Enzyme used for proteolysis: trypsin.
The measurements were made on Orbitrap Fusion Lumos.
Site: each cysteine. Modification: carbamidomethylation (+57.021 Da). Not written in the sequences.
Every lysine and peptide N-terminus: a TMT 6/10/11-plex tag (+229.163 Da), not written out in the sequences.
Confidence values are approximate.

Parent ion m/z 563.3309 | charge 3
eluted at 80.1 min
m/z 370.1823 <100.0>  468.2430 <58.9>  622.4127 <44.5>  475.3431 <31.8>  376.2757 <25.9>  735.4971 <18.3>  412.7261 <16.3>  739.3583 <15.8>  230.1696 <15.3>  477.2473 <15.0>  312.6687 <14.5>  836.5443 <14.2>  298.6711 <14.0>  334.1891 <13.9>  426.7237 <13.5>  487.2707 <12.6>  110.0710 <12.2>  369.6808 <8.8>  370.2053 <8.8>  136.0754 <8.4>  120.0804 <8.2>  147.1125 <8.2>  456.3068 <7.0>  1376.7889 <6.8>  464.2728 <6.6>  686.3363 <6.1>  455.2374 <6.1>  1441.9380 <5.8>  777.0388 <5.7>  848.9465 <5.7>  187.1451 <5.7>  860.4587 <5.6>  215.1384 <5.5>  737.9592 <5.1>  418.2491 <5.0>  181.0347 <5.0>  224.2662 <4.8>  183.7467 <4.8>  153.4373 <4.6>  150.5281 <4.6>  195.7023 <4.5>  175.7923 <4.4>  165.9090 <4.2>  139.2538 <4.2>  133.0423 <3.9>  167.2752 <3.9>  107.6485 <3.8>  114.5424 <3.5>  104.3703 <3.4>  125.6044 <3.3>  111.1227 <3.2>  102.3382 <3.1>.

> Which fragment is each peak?
y1 +K	376.2757
y2 +V	475.3431
y3 +F	622.4127
y4 +L	735.4971
y5 +T	836.5443
b2 +QE	487.2707
b3++ +H	312.6687
b4 +D	739.3583
b4++	370.1823
b5++ +I	426.7237
b6++ +T	477.2473
b6-H2O++	468.2430
int. IT-CO	187.1451
int. IT	215.1384
imm. H	110.0710
imm. F	120.0804
intact tag	230.1696

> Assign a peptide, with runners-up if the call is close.
QEHDITLFVK
Chance of being right: 99%

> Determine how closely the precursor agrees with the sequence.
The m/z should be 563.3310 in theory, so the error is -0.1 ppm.

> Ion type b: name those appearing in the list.
b2, b3, b4, b5 and b6.

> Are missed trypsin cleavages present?
None.

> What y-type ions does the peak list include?
y1, y2, y3, y4 and y5.